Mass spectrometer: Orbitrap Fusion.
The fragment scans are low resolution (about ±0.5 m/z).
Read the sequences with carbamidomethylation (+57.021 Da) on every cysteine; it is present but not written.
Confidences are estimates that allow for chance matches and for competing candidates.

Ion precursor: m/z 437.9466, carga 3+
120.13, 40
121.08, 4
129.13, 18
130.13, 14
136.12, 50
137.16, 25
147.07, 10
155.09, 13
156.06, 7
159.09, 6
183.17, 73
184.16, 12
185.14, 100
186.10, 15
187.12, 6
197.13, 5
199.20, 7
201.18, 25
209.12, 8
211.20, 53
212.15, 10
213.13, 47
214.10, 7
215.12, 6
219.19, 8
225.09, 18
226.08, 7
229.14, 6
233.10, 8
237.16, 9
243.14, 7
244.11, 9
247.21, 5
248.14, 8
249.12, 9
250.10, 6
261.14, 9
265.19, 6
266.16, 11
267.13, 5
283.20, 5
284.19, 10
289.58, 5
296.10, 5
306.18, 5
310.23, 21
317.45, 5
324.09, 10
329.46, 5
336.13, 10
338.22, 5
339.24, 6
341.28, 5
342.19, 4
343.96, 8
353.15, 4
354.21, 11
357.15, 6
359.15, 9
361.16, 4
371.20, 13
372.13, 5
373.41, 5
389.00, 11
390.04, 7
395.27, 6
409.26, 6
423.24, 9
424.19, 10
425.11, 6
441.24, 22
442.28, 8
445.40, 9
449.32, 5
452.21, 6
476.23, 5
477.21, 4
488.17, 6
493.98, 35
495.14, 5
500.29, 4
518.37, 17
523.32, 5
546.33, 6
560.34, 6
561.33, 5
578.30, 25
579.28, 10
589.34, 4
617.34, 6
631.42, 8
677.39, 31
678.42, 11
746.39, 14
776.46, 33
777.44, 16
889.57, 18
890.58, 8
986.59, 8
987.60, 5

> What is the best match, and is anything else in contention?
LVIPLVVHSAQK[Label:13C(6)15N(2)], 99%

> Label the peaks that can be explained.
155.09 y1 | 185.14 a2 | 213.13 b2 | 265.19 y2-H2O | 266.16 y2-NH3 | 283.20 y2 | 339.24 y6++ | 354.21 y3 | 389.00 y7++ | 423.24 b4 | 424.19 y4-NH3 | 441.24 y4 | 442.28 y4 M+1 | 445.40 y8++ | 493.98 y9++ | 518.37 b5-H2O | 560.34 y5-H2O | 578.30 y5 | 677.39 y6 | 678.42 y6 M+1 | 776.46 y7 | 777.44 y7 M+1 | 889.57 y8 | 890.58 y8 M+1 | 986.59 y9 | 987.60 y9 M+1

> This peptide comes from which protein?
Telomere-associated protein RIF1 (RIF1, Q5UIP0), residues 187 to 198.

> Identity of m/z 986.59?
It is y9 at m/z 986.59: the last 9 residues (PLVVHSAQK), charge 1+.